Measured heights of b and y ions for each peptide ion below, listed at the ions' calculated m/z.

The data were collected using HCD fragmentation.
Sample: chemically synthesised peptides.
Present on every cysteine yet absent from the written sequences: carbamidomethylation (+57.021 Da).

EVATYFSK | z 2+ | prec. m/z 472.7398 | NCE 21
[147.113,7] y1
[229.118,23] b2
[234.145,24] y2
[272.642,1] y4++
[300.155,2] b3
[323.166,10] y5++
[358.684,43] y6++
[381.213,48] y3
[401.203,1] b4
[408.219,2] y7++
[544.277,99] y4
[564.266,1] b5
[645.324,61] y5
[716.361,100] y6
[815.430,2] y7

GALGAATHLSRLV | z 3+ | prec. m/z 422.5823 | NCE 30
[118.086,4] y1
[129.066,14] b2
[231.170,2] y2
[242.150,9] b3
[299.171,1] b4
[362.727,25] y6++
[387.271,1] y3
[413.251,18] y7++
[448.769,15] y8++
[474.303,22] y4
[484.288,17] y9++
[512.799,100] y10++
[569.341,23] y11++
[587.388,29] y5
[724.446,23] y6
[825.494,11] y7
[896.531,4] y8
[967.568,1] y9
[1024.590,1] y10

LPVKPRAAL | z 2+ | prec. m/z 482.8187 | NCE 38
[132.102,31] y1
[211.144,22] b2
[426.277,34] y8++
[527.330,100] y5
[655.425,100] y6
[754.493,76] y7
[851.546,40] y8

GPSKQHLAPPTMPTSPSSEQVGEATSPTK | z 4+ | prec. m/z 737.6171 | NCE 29
[147.113,6] y1
[155.081,4] b2
[248.160,4] y2
[345.213,42] y3
[410.227,2] b8++
[432.245,31] y4
[533.293,13] y5
[557.804,4] b11++
[572.291,4] b17+++
[604.330,19] y6
[623.324,32] b12++
[644.316,3] b19+++
[671.850,3] b13++
[709.344,19] y14++
[720.025,4] b21+++
[722.374,15] b14++
[733.373,20] y7
[765.890,32] b15++
[790.394,100] y8
[857.933,12] b17++
[889.463,30] y9
[901.449,10] b18++
[965.970,17] b19++
[1016.481,7] y20++
[1017.521,16] y10
[1029.999,26] b20++
[1079.533,4] b21++
[1245.641,9] b12

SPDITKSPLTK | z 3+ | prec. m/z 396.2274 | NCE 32
[147.113,52] y1
[185.092,57] b2
[229.652,59] y4++
[248.160,81] y2
[273.168,11] y5++
[300.119,39] b3
[321.676,21] b6++
[337.216,5] y6++
[361.245,27] y3
[365.193,1] b7++
[387.740,18] y7++
[413.203,7] b4
[413.719,2] b8++
[458.297,100] y4
[501.795,30] y9++
[514.251,5] b5
[545.329,62] y5
[550.322,21] y10++
[642.346,12] b6
[673.424,23] y6
[729.378,3] b7
[774.472,47] y7
[887.556,8] y8
[1002.583,9] y9

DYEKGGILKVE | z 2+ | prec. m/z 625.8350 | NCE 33
[148.060,46] y1
[247.129,100] y2
[279.098,80] b2
[375.224,56] y3
[408.140,27] b3
[422.269,27] y8++
[486.790,11] y9++
[488.308,17] y4
[502.774,3] b9++
[536.235,10] b4
[552.308,51] b10++
[593.257,11] b5
[601.392,2] y5
[650.278,25] b6
[658.413,7] y6
[715.435,44] y7
[763.362,62] b7
[843.530,35] y8
[876.446,68] b8
[972.572,14] y9
[1004.541,31] b9
[1103.609,2] b10

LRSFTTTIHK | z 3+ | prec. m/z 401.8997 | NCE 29
[147.113,26] y1
[199.132,2] y3++
[249.655,8] y4++
[270.192,16] b2
[284.172,95] y2
[300.179,10] y5++
[303.174,12] b5++
[357.224,32] b3
[397.256,30] y3
[498.303,64] y4
[504.293,100] b4
[599.351,60] y5
[605.341,40] b5
[700.399,9] y6
[706.388,9] b6
[807.436,8] b7
[920.520,2] b8

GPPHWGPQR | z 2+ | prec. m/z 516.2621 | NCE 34
[155.081,46] b2
[175.119,36] y1
[389.193,12] b4
[390.699,11] y6++
[400.230,7] y3
[439.225,18] y7++
[457.252,33] y4
[487.751,24] y8++
[643.331,42] y5
[780.390,31] y6
[877.443,100] y7

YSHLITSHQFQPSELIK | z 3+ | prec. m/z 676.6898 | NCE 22
[147.113,27] y1
[260.197,10] y2
[388.162,29] b3
[470.238,11] b8++
[501.246,33] b4
[534.267,84] b9++
[607.801,38] b10++
[614.330,10] b5
[671.831,100] b11++
[686.408,69] y6
[707.870,35] y12++
[764.412,91] y13++
[820.954,63] y14++
[828.394,35] b14++
[884.936,36] b15++
[889.483,12] y15++
[961.535,42] y8
[1089.594,10] y9

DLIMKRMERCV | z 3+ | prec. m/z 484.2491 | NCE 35
[118.086,2] y1
[229.118,10] b2
[278.117,1] y2
[342.202,1] b3
[425.705,3] y6++
[434.218,2] y3
[489.752,13] y7++
[555.272,65] y8++
[587.315,1] b9++
[611.815,100] y9++
[668.357,3] y10++
[694.301,3] y5